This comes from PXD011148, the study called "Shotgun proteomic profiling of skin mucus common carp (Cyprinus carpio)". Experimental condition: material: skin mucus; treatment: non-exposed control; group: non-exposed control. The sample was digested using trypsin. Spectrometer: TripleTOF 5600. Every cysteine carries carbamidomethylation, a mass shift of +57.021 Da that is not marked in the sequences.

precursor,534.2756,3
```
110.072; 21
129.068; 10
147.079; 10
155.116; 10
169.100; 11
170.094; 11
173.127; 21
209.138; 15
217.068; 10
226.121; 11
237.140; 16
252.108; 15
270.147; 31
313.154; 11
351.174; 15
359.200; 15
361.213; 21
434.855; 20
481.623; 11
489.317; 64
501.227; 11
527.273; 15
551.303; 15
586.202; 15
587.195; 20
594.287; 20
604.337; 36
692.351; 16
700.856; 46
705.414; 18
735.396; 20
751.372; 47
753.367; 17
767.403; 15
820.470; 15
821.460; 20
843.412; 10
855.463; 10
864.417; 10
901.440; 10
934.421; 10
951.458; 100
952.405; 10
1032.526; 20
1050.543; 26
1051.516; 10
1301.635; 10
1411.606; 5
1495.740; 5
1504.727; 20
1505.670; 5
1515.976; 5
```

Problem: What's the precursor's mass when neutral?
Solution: 1599.805 Da, found by subtracting 1.00728 from the m/z and multiplying the difference by 3.

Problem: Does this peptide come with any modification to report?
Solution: No reportable modification.

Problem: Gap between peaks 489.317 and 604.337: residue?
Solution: Gap: 115.020 | Match: aspartate (D) | Residue mass: 115.027

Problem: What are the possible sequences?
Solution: VTVNHVSEMDSVRK
Confidence: 0.99
Other candidates: n/a

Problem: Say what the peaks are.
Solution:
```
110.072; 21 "Imm-H"
129.068; 10 "?"
147.079; 10 "?"
155.116; 10 "?"
169.100; 11 "?"
170.094; 11 "?"
173.127; 21 "a2"
209.138; 15 "?"
217.068; 10 "?"
226.121; 11 "?"
237.140; 16 "?"
252.108; 15 "?"
270.147; 31 "?"
313.154; 11 "?"
351.174; 15 "?"
359.200; 15 "?"
361.213; 21 "?"
434.855; 20 "?"
481.623; 11 "?"
489.317; 64 "y4"
501.227; 11 "?"
527.273; 15 "?"
551.303; 15 "b5"
586.202; 15 "?"
587.195; 20 "?"
594.287; 20 "y10^2"
604.337; 36 "y5"
692.351; 16 "y12-NH3^2"
700.856; 46 "y12^2"
705.414; 18 "?"
735.396; 20 "y6"
751.372; 47 "y13^2"
753.367; 17 "?"
767.403; 15 "?"
820.470; 15 "?"
821.460; 20 "?"
843.412; 10 "?"
855.463; 10 "?"
864.417; 10 "y7"
901.440; 10 "?"
934.421; 10 "y8-NH3"
951.458; 100 "y8"
952.405; 10 "?"
1032.526; 20 "y9-H2O"
1050.543; 26 "y9"
1051.516; 10 "?"
1301.635; 10 "y11"
1411.606; 5 "?"
1495.740; 5 "?"
1504.727; 20 "?"
1505.670; 5 "?"
1515.976; 5 "?"
```

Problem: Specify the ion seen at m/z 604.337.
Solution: m/z 604.337 = y5; the last 5 residues (DSVRK), charge 1+.

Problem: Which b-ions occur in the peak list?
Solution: b5.

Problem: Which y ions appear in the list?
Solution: y4, y5, y6, y7, y8, y9, y10, y11, y12 and y13.